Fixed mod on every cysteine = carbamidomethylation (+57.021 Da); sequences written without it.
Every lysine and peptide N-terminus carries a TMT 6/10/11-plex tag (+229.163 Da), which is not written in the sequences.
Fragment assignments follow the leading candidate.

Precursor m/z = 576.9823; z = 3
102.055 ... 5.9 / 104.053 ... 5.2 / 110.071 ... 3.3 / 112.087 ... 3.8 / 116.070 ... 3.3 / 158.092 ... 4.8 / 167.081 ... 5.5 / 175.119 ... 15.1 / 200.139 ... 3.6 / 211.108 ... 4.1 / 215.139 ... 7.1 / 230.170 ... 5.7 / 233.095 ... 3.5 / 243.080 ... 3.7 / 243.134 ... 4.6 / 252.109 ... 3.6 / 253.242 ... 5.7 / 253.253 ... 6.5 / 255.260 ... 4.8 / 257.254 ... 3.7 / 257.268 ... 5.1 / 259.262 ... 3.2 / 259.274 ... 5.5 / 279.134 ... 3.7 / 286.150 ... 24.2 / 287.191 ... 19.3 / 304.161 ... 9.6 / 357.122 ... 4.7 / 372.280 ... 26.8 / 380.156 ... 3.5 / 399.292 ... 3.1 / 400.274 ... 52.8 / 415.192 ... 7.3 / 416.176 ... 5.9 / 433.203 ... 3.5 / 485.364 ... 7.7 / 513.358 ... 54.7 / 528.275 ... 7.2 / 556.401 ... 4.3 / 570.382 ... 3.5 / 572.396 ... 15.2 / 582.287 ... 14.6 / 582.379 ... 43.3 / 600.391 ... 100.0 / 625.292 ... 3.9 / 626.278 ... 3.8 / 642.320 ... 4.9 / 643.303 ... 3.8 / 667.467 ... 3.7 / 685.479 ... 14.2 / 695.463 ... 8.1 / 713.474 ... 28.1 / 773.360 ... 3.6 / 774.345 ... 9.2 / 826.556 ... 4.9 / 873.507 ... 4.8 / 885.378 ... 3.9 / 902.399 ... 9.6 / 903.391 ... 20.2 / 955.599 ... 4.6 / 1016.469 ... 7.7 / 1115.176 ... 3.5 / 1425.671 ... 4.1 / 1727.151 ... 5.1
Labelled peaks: 175.119 = y1 +R, 304.161 = y2 +E, 433.203 = y3 +E, 643.303 = y5 +N[-17.0265]L, 774.345 = y6 +M, 903.391 = y7 +E, 1016.469 = y8 +L, 287.191 = b1 +G, 400.274 = b2 +I, 513.358 = b3 +L, 600.391 = b4 +S, 713.474 = b5 +L, 826.556 = b6 +L, 955.599 = b7 +E, 158.092 = y1-NH3, 286.150 = y2-H2O, 415.192 = y3-H2O, 416.176 = y3-NH3, 528.275 = y4-H2O, 625.292 = y5-H2O, 626.278 = y5-NH3, 885.378 = y7-H2O, 582.379 = b4-H2O, 695.463 = b5-H2O, 372.280 = a2, 485.364 = a3, 572.396 = a4, 685.479 = a5, 211.108 = int. N[-17.0265]L, 215.139 = int. LE-CO, 243.134 = int. LE, 102.055 = immonium E, 104.053 = immonium M, 112.087 = immonium R-NH3, 230.170 = intact tag
Likeliest peptide: GILSLLEMN[-17.0265]LEER
Posterior probability: 75%
Could also be: none of these (confidence 25%)

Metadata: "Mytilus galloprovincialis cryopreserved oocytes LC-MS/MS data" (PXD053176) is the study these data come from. This sample is of Mytilus galloprovincialis origin. Recorded for this sample: material: oocytes; multiplexed conditions: seawater control, DMSO 1.5 M, ethylene glycol 1.5 M, each cryoprotectant with flash freezing or monitored slow freezing; fraction: 5. Protease used: trypsin. Instrument of acquisition: LTQ Orbitrap Elite.